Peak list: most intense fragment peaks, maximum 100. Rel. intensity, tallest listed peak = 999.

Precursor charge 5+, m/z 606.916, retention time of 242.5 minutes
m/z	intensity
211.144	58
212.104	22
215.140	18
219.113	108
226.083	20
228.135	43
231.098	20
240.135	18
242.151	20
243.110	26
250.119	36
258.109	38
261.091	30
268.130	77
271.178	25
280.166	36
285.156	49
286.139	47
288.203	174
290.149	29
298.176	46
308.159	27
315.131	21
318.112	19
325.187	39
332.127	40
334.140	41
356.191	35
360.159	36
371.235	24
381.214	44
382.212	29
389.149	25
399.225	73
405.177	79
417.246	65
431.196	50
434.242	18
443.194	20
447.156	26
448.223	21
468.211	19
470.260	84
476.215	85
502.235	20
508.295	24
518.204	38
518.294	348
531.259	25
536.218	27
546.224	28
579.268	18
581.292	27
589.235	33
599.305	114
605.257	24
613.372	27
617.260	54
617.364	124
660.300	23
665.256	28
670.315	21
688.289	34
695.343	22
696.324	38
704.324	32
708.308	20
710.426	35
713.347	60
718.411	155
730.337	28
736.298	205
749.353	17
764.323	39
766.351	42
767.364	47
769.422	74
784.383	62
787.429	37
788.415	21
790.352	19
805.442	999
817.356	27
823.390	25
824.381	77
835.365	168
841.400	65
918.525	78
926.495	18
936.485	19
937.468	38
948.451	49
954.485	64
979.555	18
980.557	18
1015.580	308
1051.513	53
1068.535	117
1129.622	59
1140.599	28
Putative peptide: AFADAMEVIPSTLAENAGLNPISTVTELR (99%)
Formula: C132H216N34O45S | Theoretical neutral mass: 3029.5380 Da | Matched intensity: 72% | Protein: T-complex protein 1 subunit delta (CCT4, P50991) | Location: 453-481 | Protein's organism: Homo sapiens | Neutral mass: 3029.544 Da | Order not fixed by the main ion series: A1-F2, M6-E7, P10-L19, L28-R29
Marked peaks:
* 805.442 = y7
* 518.294 = y4
* 1015.580 = y9
* 736.298 = b7
* 288.203 = y2
* 835.365 = b8
* 718.411 = y6
* 617.364 = y5
* 599.305 = internal-PSTLAE
* 219.113 = b2
* 476.215 = b5
* 470.260 = internal-PSTLA
* 405.177 = b4
* 918.525 = y8
* 268.130 = internal-PST-H2O
* 399.225 = internal-IPST
* 417.246 = y3
* 1129.622 = y10
* 211.144 = internal-IP
* 431.196 = internal-AMEV
* 285.156 = internal-GLN
* 948.451 = b9
* 286.139 = internal-PST
* 298.176 = internal-IPS
* 228.135 = internal-LN
* 334.140 = internal-FAD
* 332.127 = internal-AME
* 325.187 = internal-LNP
* 258.109 = internal-ADA
* 787.429 = y7-H2O
* 360.159 = internal-MEV
* 280.166 = internal-IPS-H2O
* 356.191 = internal-NAGL
* 261.091 = internal-ME
* 290.149 = b3
* 382.212 = internal-GLNP
* 817.356 = b8-H2O
* 243.110 = internal-NAG
* 447.156 = internal-DAME
* 271.178 = y2-NH3
* 389.149 = internal-ADAM
* 508.295 = y9^2
* 212.104 = internal-NP
* 448.223 = a5
* 315.131 = internal-AEN
* 788.415 = y7-NH3
* 242.151 = internal-AGL
* 231.098 = internal-TE
* 708.308 = a7
* 318.112 = internal-DAM
* 215.140 = internal-TL

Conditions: Sample origin: Homo sapiens. The sample: material: cell line; strain: OVCAR5. The peptides result from digestion with trypsin. Fragmentation = HCD.